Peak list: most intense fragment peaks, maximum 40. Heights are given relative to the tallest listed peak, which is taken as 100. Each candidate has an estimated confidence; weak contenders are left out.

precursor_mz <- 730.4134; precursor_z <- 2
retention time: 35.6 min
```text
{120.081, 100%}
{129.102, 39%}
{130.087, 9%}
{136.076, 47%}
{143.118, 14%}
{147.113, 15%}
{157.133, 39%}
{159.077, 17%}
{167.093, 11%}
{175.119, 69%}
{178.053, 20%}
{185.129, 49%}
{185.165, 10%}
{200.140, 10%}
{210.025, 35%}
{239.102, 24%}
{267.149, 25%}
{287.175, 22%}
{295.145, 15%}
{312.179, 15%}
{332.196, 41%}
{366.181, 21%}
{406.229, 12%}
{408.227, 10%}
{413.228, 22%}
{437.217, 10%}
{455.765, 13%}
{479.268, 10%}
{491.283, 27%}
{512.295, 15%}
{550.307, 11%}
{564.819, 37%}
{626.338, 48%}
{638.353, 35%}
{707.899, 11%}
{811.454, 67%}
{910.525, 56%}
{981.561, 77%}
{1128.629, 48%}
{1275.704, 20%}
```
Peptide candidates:
#1 ALFFAVK(cam)NVTHR (very likely, 90%)
Mods: carbamidomethylation on K7 | Chemical formula: C68H106N20O16 | Theoretical neutral mass: 1458.8096 Da | Precursor error: +1.8 ppm | Share of listed intensity explained: 75% | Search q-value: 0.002 | Neutral mass: 1458.812 Da | Residues whose order the peaks leave open: A1-L2
Identified fragments: 120.08 imm F, 157.13 a2, 175.12 y1, 185.13 b2, 267.15 int. FF-CO, 295.15 int. FF, 312.18 y2, 332.20 b3, 366.18 int. FFA, 406.23 y6++, 408.23 int. LFF, 413.23 y3, 455.77 y7++, 479.27 b4, 491.28 y8++, 512.30 y4, 550.31 b5, 564.82 y9++, 626.34 y5, 638.35 y10++, 811.45 y6, 910.53 y7, 981.56 y8, 1128.63 y9, 1275.70 y10

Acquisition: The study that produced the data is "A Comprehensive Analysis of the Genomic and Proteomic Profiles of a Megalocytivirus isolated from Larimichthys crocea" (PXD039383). The sample was taken from Megalocytivirus sp. Sample conditions: strain: FD201807; material: purified virions; genome: OQ475017. Peptides were generated by digestion with trypsin. Tandem mass spectra were obtained on Q Exactive HF by means of HCD fragmentation.